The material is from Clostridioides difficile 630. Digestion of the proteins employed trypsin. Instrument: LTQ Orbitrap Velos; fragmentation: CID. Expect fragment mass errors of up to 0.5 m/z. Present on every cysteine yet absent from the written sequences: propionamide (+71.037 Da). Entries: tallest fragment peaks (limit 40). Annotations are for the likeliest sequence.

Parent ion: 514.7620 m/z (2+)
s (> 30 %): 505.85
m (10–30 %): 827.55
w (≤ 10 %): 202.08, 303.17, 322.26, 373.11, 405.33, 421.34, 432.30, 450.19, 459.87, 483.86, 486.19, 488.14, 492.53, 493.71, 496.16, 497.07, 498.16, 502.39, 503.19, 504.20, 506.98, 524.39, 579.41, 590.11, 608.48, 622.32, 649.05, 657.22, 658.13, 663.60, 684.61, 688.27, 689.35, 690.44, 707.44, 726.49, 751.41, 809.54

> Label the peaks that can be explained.
322.26 = y2 +FR, 421.34 = y3 +V, 579.41 = y5 +SA, 726.49 = y6 +F, 827.55 = y7 +T, 202.08 = b2 +SN, 303.17 = b3 +T, 450.19 = b4 +F, 707.44 = b7 +SAV, 405.33 = y7-H2O++, 432.30 = b4-H2O, 505.85 = prec-H2O++

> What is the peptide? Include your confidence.
SNTFSAVFR (firm)